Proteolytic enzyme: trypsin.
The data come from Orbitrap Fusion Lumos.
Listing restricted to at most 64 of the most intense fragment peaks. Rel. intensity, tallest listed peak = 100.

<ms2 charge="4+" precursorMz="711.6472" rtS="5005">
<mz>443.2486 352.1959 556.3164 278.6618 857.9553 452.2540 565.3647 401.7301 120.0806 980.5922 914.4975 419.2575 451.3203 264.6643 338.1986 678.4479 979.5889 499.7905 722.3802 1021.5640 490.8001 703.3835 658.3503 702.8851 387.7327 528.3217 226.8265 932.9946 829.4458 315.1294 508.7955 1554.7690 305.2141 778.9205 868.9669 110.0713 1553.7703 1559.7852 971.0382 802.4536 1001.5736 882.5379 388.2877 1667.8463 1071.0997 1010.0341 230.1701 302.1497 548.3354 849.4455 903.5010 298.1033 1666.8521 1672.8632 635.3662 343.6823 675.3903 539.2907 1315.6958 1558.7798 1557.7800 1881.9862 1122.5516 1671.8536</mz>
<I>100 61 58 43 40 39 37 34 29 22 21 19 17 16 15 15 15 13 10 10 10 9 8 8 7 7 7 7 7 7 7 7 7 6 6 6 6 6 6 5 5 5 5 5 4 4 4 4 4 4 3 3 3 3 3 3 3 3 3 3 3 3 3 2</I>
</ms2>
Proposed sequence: (tmtpro)-NHFVTILGTIQGEQPGFINK(tmtpro) and a sodium ion in place of a proton (+21.982 Da), position not fixed by the fragments - 90%
Precursor neutral mass: 2842.560 Da
Ion assignments:
Imm-H	110.07
Imm-F	120.08
b2++	278.66
internal-PGF	302.15
whole tag	305.21
b3-NH3++	343.68
b3++	352.20
b4++	401.73
b1	419.26
b5-H2O++	443.25
y1	451.32
b5++	452.25
b6-H2O++	499.79
b6++	508.80
a2	528.32
b2-NH3	539.29
y2-NH3	548.34
b2	556.32
y2	565.36
b9-H2O++	635.37
y9++	658.35
a3	675.39
y3	678.45
b3	703.38
y10++	722.38
y11++	778.92
b4	802.45
y12++	829.45
y13-NH3++	849.45
y13++	857.96
b13++	868.97
y5	882.54
b5	903.50
y14++	914.50
b14++	932.99
y15++	971.04
y6	979.59
b16++	1010.03
y16++	1021.56
y17++	1071.10
y9	1315.70